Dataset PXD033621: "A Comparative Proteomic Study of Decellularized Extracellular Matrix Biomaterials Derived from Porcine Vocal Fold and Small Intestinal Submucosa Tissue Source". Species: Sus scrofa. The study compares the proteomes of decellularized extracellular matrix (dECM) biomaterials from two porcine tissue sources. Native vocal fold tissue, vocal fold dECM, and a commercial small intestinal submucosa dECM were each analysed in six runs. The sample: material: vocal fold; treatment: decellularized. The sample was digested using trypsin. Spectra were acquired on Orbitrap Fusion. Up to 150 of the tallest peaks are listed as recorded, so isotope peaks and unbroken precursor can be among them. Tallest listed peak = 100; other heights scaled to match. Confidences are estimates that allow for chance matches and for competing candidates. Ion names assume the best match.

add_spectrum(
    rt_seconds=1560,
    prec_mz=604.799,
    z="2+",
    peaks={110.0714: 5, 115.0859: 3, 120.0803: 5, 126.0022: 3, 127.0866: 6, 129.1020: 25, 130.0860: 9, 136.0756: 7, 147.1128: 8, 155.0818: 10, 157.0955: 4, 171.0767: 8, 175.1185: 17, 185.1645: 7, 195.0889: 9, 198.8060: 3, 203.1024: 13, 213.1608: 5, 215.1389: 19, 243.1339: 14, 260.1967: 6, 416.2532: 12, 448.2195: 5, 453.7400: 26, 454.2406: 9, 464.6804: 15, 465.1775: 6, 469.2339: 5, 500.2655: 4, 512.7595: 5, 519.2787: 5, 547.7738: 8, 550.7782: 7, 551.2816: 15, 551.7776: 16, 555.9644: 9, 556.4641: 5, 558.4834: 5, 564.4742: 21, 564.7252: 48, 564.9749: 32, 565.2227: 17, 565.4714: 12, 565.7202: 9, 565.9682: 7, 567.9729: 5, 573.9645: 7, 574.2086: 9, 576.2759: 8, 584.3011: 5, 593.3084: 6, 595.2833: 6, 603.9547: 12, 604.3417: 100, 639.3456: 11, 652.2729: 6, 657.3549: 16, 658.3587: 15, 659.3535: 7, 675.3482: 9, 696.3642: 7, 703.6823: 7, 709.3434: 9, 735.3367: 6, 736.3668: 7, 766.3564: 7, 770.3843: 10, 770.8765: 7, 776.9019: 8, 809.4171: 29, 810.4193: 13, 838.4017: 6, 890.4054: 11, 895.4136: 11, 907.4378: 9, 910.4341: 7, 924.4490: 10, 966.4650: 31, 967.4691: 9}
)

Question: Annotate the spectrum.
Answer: y_1 +R at 175.1185, y_4 +TGD at 448.2195, y_5 +Q at 576.2759, y_6 +V at 675.3482, y_7 +Y at 838.4017, y_8 +G at 895.4136, y_9 +A at 966.4650, b_2 +IE at 243.1339, a_2 at 215.1389, immonium Y at 136.0756, y_9 13C at 967.4691

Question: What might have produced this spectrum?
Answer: IEAGYVQTGDR (99%)

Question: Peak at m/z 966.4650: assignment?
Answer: m/z: 966.4650 | Ion: y_9 | Description: the last 9 residues (AGYVQTGDR), charge 1+

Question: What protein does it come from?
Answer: HBS1-like protein (HBS1L, A0A8D0QZL0), residues 511 to 521; the same sequence is also encoded elsewhere (other genes: 3).

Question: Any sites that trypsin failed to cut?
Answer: Missed cleavages: none.